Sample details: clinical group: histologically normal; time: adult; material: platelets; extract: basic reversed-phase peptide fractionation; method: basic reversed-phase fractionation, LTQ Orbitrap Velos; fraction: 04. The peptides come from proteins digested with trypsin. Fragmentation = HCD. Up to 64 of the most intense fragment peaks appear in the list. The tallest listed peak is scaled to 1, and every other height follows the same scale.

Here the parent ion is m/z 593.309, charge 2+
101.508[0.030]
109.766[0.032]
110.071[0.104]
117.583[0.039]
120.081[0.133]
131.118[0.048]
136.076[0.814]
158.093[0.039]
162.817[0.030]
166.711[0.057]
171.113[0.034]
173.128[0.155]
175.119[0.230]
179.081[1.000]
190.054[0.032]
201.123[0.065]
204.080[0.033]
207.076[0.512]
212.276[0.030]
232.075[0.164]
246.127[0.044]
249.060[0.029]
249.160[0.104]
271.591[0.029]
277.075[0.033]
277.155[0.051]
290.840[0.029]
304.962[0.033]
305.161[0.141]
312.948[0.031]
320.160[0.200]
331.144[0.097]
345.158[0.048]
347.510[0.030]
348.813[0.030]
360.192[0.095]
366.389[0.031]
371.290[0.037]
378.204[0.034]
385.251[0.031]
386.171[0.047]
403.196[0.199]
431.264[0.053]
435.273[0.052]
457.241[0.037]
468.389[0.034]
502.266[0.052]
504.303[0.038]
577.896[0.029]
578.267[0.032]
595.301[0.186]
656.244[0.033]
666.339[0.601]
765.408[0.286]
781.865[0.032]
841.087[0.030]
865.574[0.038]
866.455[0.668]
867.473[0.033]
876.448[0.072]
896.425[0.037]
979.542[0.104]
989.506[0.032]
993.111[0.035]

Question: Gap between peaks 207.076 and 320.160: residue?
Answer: Measured gap 113.084 versus residue mass 113.084: a match to leucine or isoleucine (L/I).

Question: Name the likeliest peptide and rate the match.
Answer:
1. [+43.0058]-YLTVAC[+57.0215]IFR (99%)

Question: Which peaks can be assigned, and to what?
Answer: y1 175.119 | y3 435.273 | y4 595.301 | y5 666.339 | y6 765.408 | y7 866.455 | y8 979.542 | b1 207.076 | b2 320.160 | y1-NH3 158.093 | y2-NH3 305.161 | b3-H2O 403.196 | b4-H2O 502.266 | a1 179.081 | VA internal 171.113 | TV-CO internal 173.128 | TV internal 201.123 | AC[+57.0215]-CO internal 204.080 | AC[+57.0215] internal 232.075 | VAC[+57.0215] internal 331.144 | AC[+57.0215]I internal 345.158 | F immonium 120.081 | Y immonium 136.076

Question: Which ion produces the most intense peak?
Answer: m/z 179.081 is assigned as a1, that is, the first residue (Y), charge 1+, minus CO.

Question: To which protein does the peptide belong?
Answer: Tubulin beta-1 chain (TUBB1, Q9H4B7), residues 310 to 318.

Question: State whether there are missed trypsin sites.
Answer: None present.